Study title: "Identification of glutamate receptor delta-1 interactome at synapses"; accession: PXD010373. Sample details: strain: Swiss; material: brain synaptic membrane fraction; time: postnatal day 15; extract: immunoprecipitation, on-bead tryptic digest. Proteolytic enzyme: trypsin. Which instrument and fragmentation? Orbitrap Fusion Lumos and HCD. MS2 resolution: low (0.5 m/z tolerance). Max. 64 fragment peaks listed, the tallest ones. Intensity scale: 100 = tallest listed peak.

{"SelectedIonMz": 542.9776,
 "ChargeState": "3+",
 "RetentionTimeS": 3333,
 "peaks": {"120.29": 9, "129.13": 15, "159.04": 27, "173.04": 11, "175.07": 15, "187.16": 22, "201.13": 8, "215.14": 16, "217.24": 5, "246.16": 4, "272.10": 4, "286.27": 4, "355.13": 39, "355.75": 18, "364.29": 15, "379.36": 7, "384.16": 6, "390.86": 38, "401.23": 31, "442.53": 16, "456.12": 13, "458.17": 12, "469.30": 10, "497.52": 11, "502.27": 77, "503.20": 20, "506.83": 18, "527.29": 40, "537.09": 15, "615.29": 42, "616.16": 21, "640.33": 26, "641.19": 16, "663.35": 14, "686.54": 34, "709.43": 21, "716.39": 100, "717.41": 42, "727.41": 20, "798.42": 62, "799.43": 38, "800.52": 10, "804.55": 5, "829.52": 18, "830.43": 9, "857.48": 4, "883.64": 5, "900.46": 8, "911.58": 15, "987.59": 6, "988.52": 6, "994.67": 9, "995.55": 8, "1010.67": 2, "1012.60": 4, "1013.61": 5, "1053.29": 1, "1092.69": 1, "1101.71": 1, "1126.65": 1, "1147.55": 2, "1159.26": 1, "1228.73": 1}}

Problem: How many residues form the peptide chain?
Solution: 15 residues.

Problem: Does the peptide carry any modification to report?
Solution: No.

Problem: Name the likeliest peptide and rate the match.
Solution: RADLAISAITITPER
Estimated confidence: high

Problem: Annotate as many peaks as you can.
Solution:
175.07,y1
401.23,y3
201.13,y3^2
502.27,y4
615.29,y5
716.39,y6
829.52,y7
900.46,y8
987.59,y9
527.29,b5
640.33,b6
727.41,b7
364.29,b7^2
798.42,b8
911.58,b9
1012.60,b10
506.83,b10^2
286.27,y2-H2O
384.16,y3-NH3
709.43,b7-H2O
355.13,b7-H2O^2
390.86,b8-H2O^2
129.13,a1
456.12,b4 or b9^2
537.09,p-H2O^3
503.20,y4 isotope
616.16,y5 isotope
717.41,y6 isotope
799.43,b8 isotope
830.43,y7 isotope

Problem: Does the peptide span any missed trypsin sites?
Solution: The sequence shows 1: after R1.